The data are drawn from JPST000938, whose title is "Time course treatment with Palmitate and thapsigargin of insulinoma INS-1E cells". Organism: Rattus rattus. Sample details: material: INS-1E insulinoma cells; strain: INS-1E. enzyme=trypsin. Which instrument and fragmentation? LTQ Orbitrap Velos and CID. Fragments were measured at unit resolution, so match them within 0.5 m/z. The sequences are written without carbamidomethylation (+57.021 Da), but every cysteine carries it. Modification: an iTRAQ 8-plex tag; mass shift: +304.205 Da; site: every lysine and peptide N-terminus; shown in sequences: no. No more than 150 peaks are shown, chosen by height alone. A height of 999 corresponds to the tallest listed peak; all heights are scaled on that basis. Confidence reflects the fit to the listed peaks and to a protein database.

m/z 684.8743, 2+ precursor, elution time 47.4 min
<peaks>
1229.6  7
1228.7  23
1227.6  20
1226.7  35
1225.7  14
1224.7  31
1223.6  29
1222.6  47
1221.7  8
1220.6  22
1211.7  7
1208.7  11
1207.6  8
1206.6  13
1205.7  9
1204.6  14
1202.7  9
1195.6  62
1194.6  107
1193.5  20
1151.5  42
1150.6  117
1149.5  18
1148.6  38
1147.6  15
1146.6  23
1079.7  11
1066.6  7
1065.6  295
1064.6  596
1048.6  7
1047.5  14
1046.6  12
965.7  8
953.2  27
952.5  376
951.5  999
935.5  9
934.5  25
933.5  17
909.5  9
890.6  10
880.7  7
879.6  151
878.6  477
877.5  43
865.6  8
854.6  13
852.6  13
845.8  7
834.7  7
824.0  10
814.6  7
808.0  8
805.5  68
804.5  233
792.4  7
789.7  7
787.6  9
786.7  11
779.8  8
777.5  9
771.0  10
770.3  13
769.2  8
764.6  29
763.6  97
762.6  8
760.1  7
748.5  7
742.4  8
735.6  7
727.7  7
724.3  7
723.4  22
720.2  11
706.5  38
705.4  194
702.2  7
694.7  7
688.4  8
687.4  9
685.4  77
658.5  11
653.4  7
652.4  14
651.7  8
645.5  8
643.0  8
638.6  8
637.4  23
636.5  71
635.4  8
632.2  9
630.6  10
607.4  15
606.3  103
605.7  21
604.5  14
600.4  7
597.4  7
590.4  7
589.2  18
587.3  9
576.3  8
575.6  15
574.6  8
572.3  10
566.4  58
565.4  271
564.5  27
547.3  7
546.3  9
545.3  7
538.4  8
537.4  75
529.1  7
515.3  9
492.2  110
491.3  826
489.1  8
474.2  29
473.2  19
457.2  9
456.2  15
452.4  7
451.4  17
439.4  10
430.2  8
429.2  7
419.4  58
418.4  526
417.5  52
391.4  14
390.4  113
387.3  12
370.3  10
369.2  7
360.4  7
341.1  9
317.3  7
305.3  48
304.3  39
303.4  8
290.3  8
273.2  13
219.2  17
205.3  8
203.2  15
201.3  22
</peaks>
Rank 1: IFTNPTTDR, probability 99%
Mass error: -0.8 ppm
Bonds covered: 4 of 8
Observed mass: 1367.734 Da
Order not fixed by the main ion series: T3-P5, T6-D8
Peak assignments: 951.5 is y8, 418.4 is b1, 952.5 is y8 13C, 565.4 is b2, 804.5 is y7, 390.4 is a1, 1194.6 is b8, 763.6 is b4-NH3, 537.4 is a2, 805.5 is y7 13C, 1195.6 is b8 13C, 419.4 is b1 13C, 566.4 is b2 13C, 877.5 is b5, 474.2 is y4-H2O, 764.6 is b4-NH3 13C, 934.5 is y8-NH3, 935.5 is y8-NH3 13C